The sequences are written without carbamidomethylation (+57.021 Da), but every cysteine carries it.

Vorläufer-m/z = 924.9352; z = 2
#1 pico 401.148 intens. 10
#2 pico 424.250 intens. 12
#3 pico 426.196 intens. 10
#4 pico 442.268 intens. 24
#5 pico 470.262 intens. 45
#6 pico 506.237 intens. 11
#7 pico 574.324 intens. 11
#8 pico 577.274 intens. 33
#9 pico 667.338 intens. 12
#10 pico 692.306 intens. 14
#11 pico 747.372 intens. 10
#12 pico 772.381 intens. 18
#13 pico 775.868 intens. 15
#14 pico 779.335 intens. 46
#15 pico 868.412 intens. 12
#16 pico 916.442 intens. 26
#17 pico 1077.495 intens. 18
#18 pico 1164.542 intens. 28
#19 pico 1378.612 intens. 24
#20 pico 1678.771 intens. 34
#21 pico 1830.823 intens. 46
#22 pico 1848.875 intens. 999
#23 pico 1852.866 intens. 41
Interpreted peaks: a5 = 442.268, b5 = 470.262, y4 = 506.237, y5 = 577.274, b7-H2O = 667.338, y6 = 692.306, b8 = 772.381, y7 = 779.335, y17²⁺ = 868.412, p-NH3²⁺ = 916.442, y10 = 1077.495, y11 = 1164.542, y16 = 1678.771, p = 1848.875
Best match: LGEGLSQSGQLSDAAMER
P(correct): 0.99
Mods: none; Error: -6.8 ppm; Explained intensity: 88%; Backbone bonds with an ion: 9 of 17; Taxon: Caulobacter vibrioides; Precursor neutral mass: 1847.856 Da

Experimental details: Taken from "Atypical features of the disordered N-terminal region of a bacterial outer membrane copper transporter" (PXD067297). The sample was prepared from Caulobacter vibrioides NA1000. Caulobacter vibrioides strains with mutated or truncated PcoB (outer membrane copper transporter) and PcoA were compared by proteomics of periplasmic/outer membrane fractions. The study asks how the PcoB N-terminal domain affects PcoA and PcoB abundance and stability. Conditions of this sample: strain: NA1000; medium: PYE. The proteins were cleaved with trypsin. Note that the instrument was timsTOF Pro.